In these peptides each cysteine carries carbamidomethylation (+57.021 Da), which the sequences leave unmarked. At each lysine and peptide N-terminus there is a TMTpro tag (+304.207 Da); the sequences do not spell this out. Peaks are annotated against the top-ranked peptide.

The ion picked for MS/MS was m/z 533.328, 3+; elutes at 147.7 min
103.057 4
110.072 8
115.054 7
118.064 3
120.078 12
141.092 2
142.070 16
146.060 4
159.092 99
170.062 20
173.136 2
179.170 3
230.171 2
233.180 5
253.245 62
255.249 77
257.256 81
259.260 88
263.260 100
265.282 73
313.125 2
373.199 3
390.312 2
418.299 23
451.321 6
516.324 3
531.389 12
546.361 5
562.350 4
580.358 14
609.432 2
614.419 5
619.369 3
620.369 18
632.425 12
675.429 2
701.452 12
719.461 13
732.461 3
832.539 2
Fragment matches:
  159.092 imm W
  418.299 b1
  451.321 y1
  531.389 b2
  562.350 y2-H2O
  580.358 y2
  614.419 b3-H2O
  632.425 b3
  701.452 b4-H2O
  719.461 b4
  832.539 b5
Rank 1: LLTSLWEK (secure)
Modified residues: only the fixed ones
Molecular formula: C63[13C]14H126N12[15N]4O19
Share of listed intensity explained: 25%
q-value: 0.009
Source protein: Focadhesin (Focad, A0A8C2MMF3)
Position in protein: 546-553
Measured neutral mass: 1596.962 Da
Order taken from the database: none

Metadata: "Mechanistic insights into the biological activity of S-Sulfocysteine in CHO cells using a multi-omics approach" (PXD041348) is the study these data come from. Sample organism: Cricetulus griseus. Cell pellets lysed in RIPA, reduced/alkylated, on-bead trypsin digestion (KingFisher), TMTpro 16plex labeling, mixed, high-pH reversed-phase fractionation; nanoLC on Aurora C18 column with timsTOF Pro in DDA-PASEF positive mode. Enzyme: trypsin. Mass spectrometer: timsTOF Pro.